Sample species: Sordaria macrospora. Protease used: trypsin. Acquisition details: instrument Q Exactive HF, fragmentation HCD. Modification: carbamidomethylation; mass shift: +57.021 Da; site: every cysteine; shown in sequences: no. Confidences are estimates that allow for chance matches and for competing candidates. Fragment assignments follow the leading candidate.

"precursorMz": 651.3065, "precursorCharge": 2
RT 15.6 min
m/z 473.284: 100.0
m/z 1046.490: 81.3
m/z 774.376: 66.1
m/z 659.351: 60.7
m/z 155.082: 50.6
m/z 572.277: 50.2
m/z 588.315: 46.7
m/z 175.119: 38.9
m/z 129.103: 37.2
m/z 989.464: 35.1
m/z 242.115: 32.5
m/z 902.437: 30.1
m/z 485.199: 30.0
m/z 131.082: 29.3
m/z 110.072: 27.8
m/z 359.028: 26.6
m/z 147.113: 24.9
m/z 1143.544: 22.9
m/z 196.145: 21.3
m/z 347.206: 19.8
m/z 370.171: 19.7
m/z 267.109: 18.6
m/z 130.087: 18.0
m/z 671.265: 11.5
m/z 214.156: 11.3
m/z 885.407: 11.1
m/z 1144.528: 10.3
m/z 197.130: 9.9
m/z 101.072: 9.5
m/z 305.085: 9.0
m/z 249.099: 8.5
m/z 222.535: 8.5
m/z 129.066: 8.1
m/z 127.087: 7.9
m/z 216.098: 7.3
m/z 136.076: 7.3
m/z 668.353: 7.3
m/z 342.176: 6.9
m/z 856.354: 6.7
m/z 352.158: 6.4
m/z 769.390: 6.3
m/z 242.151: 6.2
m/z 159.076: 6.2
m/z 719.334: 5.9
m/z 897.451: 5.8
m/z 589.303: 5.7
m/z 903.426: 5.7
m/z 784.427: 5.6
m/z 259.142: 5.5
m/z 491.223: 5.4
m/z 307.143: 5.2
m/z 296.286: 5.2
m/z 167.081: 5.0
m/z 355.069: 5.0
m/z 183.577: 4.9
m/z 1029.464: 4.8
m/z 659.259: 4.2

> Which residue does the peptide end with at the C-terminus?
R (arginine).

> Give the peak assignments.
101.072 immonium Q | 127.087 int PG-CO | 129.066 int GA | 131.082 a2 | 155.082 int PG | 159.076 b2 | 175.119 y1 | 216.098 int SQ | 242.115 int PGS | 242.151 int GAL | 370.171 int PGSQ | 473.284 y5 | 485.199 int PGSQD | 572.277 y12²⁺ | 588.315 y6 | 659.351 y7 | 774.376 y8 | 885.407 y9-NH3 | 902.437 y9 | 989.464 y10 | 1029.464 y11-NH3 | 1046.490 y11 | 1143.544 y12

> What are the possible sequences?
1. SAPGSQDADGGALR [very strong, 99%]

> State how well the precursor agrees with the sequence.
Calc. m/z 651.3077, error -1.8 ppm.

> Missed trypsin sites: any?
None were missed.

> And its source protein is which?
Thiaminase-2/PQQC domain-containing protein (SMACR_01058, A0A8S8ZRV8), residues 383 to 396.

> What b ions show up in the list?
b2.